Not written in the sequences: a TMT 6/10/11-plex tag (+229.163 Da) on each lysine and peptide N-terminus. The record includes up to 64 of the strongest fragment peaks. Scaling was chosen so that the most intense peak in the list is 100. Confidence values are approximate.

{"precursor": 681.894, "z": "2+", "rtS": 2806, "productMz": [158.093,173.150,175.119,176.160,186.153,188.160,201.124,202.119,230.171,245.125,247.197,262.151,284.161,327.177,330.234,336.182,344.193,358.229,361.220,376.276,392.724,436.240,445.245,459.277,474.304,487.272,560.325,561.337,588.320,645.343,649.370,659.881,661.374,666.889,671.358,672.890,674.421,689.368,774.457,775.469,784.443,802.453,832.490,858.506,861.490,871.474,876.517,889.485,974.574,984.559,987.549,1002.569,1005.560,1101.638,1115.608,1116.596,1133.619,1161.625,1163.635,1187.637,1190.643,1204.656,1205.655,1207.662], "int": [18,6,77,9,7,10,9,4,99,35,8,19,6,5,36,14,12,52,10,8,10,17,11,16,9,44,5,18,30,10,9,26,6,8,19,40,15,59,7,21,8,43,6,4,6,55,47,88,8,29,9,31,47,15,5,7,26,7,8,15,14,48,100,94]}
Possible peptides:
1. QETTLSLVSR, probability 99%
PTMs: only the fixed ones; Chemical formula: C55[13C]4H104N15[15N]O20; Theoretical neutral mass: 1361.7717 Da; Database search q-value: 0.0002; Source protein: Ergic53, isoform A (ergic53, Q9V3A8); Protein positions: 347-356; Observed mass: 1361.773 Da
Identified fragments: 175.119 (y1), 262.151 (y2), 361.220 (y3), 474.304 (y4), 561.337 (y5), 674.421 (y6), 775.469 (y7), 876.517 (y8), 1005.560 (y9), 358.229 (b1), 487.272 (b2), 588.320 (b3), 689.368 (b4), 802.453 (b5), 889.485 (b6), 1002.569 (b7), 1101.638 (b8), 158.093 (y1-NH3), 245.125 (y2-NH3), 344.193 (y3-NH3), 858.506 (y8-H2O), 987.549 (y9-H2O), 671.358 (b4-H2O), 784.443 (b5-H2O), 871.474 (b6-H2O), 984.559 (b7-H2O), 330.234 (a1), 459.277 (a2), 560.325 (a3), 661.374 (a4), 774.457 (a5), 861.490 (a6), 974.574 (a7), 672.890 (prec-H2O 2+), 201.124 (int. LS), 230.171 (whole tag)

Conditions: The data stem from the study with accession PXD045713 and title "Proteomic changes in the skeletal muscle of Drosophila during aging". Organism of origin: Drosophila melanogaster. Sample conditions: run type: fraction series; strain: w1118; material: thorax (skeletal muscle), male; mixed conditions: age 1 week and 8 weeks; fraction: 15. Proteins were cut into peptides with trypsin. How were the spectra acquired? On Orbitrap Fusion, using HCD.